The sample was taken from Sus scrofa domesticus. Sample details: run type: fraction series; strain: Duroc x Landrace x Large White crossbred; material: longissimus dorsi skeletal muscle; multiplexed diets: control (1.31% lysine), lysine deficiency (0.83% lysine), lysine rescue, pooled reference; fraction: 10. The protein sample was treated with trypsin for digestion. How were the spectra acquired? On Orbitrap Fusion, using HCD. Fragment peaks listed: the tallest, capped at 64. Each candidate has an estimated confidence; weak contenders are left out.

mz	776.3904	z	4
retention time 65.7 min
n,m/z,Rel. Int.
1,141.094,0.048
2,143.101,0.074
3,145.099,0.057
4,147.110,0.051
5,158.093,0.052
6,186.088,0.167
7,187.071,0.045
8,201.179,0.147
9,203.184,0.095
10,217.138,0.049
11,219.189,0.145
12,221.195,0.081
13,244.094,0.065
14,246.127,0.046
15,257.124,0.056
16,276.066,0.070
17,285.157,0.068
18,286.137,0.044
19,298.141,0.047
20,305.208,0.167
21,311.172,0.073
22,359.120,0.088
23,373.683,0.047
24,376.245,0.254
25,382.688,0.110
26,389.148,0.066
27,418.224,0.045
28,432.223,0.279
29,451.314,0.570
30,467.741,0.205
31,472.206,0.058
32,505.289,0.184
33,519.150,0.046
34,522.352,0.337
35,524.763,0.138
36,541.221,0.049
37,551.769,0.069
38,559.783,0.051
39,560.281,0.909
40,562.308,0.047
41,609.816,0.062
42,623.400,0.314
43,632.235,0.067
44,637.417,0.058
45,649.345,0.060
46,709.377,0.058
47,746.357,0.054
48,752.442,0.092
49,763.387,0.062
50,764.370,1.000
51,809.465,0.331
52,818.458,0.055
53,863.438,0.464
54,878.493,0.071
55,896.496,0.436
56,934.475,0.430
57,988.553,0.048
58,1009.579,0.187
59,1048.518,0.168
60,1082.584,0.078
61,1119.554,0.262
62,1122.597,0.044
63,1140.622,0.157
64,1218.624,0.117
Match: [iTRAQ8plex]-AEGSDVANAVLDGADC[Carbamidomethyl]IMLSGETAK[iTRAQ8plex] [almost certain]
Modified residues: an iTRAQ 8-plex tag on the N-terminus, carbamidomethylation on C16 and an iTRAQ 8-plex tag on K25
Precursor error: -4.7 ppm
Matched intensity: 63%
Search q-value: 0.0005
Protein match: Pyruvate kinase (PKM, A0A0B8S031)
Observed mass: 3101.532 Da
Residues whose order the peaks leave open: L11-I17
Annotated peaks: y1+ at 451.314; y2+ at 522.352; y3+ at 623.400; y4+ at 752.442; y5+ at 809.465; y6+ at 896.496; y7+ at 1009.579; y8+ at 1140.622; b1+ at 376.245; b2+ at 505.289; b3+ at 562.308; b4+ at 649.345; b5+ at 764.370; b6+ at 863.438; b7+ at 934.475; b8+ at 1048.518; b9+ at 1119.554; b10+ at 1218.624; y6-H2O+ at 878.493; b5-H2O+ at 746.357; internal AN-CO at 158.093; internal AN at 186.088; internal EG at 187.071; internal DGA at 244.094; internal ANA at 257.124; internal DC[Carbamidomethyl] at 276.066; internal VAN at 285.157; internal DVA at 286.137; internal DGAD at 359.120; internal DC[Carbamidomethyl]I at 389.148